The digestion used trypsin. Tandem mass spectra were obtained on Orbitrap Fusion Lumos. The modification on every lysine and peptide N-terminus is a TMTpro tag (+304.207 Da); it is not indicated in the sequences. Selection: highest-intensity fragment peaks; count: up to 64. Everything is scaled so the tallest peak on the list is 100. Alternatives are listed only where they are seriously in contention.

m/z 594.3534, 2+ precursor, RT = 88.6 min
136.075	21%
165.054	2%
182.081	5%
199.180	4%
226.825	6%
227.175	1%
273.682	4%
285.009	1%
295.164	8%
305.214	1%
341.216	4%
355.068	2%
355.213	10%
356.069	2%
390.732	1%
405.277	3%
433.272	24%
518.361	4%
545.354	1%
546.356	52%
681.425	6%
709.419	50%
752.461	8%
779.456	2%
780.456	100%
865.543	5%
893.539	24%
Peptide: QLYALLY
Posterior probability: 0.99
Molecular formula: C52[13C]7H91N9[15N]2O14; Calculated mass: 1186.6923 Da; Share of listed intensity explained: 90%; Residues whose order the peaks leave open: none
Peak assignments:
  136.075 Imm-Y
  182.081 y1
  199.180 internal LL-CO
  227.175 internal LL
  295.164 y2
  305.214 whole tag
  405.277 a1
  433.272 b1
  518.361 a2
  546.356 b2
  681.425 a3
  709.419 b3
  752.461 a4
  780.456 b4
  865.543 a5
  893.539 b5